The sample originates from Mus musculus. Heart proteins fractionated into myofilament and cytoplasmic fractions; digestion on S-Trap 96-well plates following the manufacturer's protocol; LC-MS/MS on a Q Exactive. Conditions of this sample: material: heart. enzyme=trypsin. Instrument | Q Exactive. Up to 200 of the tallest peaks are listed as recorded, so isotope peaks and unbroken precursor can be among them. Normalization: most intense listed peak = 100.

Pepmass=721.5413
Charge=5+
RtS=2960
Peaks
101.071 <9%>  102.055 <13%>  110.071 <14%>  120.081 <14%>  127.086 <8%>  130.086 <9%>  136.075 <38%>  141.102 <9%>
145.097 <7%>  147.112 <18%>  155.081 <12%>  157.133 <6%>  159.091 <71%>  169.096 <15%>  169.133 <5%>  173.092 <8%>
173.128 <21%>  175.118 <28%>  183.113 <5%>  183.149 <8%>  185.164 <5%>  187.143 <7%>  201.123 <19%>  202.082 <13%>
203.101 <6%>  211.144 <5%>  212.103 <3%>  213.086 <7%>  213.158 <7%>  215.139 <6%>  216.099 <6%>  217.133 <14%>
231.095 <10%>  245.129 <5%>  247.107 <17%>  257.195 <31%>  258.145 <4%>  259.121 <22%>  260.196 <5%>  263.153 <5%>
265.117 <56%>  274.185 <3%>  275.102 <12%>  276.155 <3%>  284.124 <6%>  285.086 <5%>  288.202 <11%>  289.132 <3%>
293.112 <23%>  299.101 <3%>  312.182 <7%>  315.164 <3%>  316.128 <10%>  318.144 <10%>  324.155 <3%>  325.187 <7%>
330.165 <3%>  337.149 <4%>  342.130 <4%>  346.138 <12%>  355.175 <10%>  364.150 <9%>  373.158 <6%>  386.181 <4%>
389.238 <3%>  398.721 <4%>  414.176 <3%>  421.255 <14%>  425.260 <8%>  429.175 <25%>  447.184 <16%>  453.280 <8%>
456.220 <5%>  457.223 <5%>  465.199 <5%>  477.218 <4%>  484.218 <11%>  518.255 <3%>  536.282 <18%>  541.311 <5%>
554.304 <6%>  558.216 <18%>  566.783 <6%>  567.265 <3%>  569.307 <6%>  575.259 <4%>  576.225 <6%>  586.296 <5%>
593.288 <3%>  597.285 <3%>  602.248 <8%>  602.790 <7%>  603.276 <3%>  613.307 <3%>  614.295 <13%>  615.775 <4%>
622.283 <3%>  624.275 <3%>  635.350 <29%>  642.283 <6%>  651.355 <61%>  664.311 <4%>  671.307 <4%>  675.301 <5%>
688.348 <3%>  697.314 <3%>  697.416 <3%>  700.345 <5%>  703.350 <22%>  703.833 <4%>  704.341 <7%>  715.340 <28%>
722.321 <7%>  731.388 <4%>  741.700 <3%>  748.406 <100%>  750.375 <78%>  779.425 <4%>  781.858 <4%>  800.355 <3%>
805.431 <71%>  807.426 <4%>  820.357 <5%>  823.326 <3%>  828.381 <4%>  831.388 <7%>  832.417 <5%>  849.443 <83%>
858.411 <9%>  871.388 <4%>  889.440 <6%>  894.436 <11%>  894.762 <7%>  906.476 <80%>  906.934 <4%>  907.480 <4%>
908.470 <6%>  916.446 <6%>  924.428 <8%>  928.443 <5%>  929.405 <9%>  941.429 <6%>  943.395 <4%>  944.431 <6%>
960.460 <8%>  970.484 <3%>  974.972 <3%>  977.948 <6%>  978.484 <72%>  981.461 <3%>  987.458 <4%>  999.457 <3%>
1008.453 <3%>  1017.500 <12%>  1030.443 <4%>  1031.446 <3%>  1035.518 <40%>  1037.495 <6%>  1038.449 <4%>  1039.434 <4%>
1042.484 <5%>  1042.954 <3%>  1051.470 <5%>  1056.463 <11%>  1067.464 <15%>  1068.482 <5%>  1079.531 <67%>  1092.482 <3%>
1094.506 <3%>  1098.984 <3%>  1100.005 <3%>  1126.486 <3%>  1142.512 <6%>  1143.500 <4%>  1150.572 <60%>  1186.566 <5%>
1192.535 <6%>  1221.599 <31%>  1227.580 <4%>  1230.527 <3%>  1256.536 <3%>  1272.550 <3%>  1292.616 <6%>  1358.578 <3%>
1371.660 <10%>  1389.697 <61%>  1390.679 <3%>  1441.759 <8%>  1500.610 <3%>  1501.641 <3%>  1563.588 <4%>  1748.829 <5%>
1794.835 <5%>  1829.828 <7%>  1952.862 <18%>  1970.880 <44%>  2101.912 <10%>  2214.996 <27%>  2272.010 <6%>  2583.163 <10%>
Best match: LSEFHTPEDSQSC[Carbamidomethyl]KPLGGPFPAWETGPPELHR - 90%
Calculated monoisotopic mass: 3602.6889 Da
Error: -5.2 ppm
Intensity explained: 45%
Cleavages seen: 20 of 31
Species: Mus musculus
Measured neutral mass: 3602.670 Da
Fragment matches: 101.07 Q immonium, 102.06 E immonium, 110.07 H immonium, 120.08 F immonium, 127.09 int. GP-CO, 141.10 int. PA-CO, 155.08 int. GP, 159.09 W immonium, 169.10 int. PA, 173.13 a2, 175.12 y1, 183.11 b2-H2O, 183.15 int. PL-CO, 201.12 b2, 203.10 int. ET-CO, 211.14 int. PL, 212.10 int. GGP, 213.09 int. ET-H2O, 216.10 int. SQ, 217.13 int. PF-CO, 231.10 int. ET, 245.13 int. PF, 289.13 int. C[Carbamidomethyl]K, 312.18 y2, 316.13 int. WE, 324.16 int. PPE, 325.19 int. PLGG, 330.17 b3, 342.13 int. PED, 346.14 int. SEF-H2O, 355.18 int. PAW, 364.15 int. SEF, 386.18 int. FHT, 414.18 int. EFH, 425.26 y3, 484.22 int. PAWE, 554.30 y4, 569.31 int. PLGGPF, 586.30 a5, 602.79 y10-NH3++, 614.30 b5, 642.28 int. PAWETG, 651.36 y5, 715.34 b6, 731.39 y6-NH3, 748.41 y6, 805.43 y7, 889.44 y8-NH3, 906.48 y8, 907.48 y8 isotope, 941.43 b8, 970.48 y18-H2O++, 1017.50 y9-H2O, 1035.52 y9, 1038.45 b9-H2O, 1056.46 b9, 1143.50 b10, 1221.60 y10, 1358.58 b12, 1371.66 y12-H2O, 1389.70 y12, 1500.61 b13-H2O, 1952.86 b18-H2O, 1970.88 b18, 2215.00 b20